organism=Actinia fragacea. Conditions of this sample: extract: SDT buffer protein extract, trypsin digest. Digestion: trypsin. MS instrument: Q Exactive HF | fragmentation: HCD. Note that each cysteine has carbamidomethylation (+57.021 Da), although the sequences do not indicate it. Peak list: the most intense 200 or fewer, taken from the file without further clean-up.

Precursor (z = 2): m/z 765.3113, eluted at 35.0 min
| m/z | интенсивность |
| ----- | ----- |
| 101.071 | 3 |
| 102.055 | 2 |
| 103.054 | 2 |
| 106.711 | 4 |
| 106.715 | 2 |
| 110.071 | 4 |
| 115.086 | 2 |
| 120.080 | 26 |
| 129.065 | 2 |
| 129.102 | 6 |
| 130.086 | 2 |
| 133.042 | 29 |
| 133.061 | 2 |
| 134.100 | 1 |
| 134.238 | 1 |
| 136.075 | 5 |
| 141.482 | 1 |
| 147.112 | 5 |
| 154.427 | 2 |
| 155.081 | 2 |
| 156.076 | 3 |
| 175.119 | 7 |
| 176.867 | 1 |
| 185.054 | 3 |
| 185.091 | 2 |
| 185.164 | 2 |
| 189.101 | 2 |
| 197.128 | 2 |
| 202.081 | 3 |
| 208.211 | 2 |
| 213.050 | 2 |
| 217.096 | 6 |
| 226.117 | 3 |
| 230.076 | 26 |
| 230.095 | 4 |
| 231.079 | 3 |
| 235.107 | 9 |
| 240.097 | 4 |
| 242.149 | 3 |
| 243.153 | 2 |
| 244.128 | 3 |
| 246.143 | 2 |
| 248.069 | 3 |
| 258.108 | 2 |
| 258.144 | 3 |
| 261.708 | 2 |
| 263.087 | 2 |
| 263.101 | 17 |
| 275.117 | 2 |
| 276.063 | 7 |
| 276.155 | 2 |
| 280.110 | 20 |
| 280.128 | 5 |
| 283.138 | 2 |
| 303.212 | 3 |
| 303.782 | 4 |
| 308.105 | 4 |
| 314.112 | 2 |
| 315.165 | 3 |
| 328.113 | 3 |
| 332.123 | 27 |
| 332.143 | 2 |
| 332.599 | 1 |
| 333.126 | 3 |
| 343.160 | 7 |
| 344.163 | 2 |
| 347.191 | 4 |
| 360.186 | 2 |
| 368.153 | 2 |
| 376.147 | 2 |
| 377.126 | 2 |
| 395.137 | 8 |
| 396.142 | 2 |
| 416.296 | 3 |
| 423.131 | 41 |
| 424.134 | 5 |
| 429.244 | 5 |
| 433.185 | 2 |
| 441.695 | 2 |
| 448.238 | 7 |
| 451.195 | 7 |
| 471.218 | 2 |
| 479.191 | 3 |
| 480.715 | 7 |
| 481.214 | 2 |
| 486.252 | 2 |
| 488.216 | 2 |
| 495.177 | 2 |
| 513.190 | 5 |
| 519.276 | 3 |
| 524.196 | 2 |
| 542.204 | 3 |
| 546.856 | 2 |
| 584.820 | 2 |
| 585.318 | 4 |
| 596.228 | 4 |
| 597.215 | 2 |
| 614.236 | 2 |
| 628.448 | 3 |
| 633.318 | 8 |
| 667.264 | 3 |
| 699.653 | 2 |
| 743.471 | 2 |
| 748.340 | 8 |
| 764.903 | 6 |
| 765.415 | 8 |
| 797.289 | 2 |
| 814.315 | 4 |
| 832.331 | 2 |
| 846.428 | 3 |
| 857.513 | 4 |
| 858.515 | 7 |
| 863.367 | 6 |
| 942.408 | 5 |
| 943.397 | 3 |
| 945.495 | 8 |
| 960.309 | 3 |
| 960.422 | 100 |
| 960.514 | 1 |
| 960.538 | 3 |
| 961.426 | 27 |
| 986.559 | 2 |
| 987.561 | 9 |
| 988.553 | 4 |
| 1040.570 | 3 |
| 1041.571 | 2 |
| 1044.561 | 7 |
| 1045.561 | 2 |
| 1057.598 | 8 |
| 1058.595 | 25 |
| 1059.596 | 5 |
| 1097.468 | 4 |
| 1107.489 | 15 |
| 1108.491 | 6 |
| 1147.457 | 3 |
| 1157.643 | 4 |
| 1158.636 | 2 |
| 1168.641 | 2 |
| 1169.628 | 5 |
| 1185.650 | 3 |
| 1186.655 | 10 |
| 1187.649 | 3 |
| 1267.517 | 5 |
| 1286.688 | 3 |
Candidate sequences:
1. FDCFPDDNATAEK: high
PTMs: only the fixed ones | Mass error: -3.9 ppm | Matched intensity: 55% | Bond coverage: 11 of 12 | Source protein: Lysosomal alpha-glucosidase-like (LOC116308764, A0A6P8J4W8) | Protein positions: 34-46 | Observed mass: 1528.608 Da | Residues the ladder does not order: F1-D2
Explained peaks: [(102.055, "immonium E"), (120.080, "immonium F"), (129.102, "y1-18"), (130.086, "y1-17"), (133.042, "immonium C(cam)"), (147.112, "y1"), (202.081, "int DN-28"), (226.117, "int ATA-18"), (230.076, "int DN"), (231.079, "int DN iso1"), (235.107, "a2"), (244.128, "int ATA"), (248.069, "int DC-28"), (258.144, "y2-18"), (263.101, "b2"), (276.063, "int DC"), (276.155, "y2"), (280.110, "int CF-28"), (308.105, "int CF"), (328.113, "int PDD"), (347.191, "y3"), (395.137, "a3"), (396.142, "a3 iso1"), (423.131, "b3"), (424.134, "b3 iso1"), (448.238, "y4"), (480.715, "y9^2+"), (481.214, "y9^2+ iso1"), (513.190, "int PDDNA"), (519.276, "y5"), (614.236, "int PDDNAT"), (633.318, "y6"), (748.340, "y7"), (863.367, "y8"), (942.408, "y9-18"), (943.397, "y9-17"), (960.422, "y9"), (961.426, "y9 iso1"), (1107.489, "y10"), (1108.491, "y10 iso1"), (1267.517, "y11")]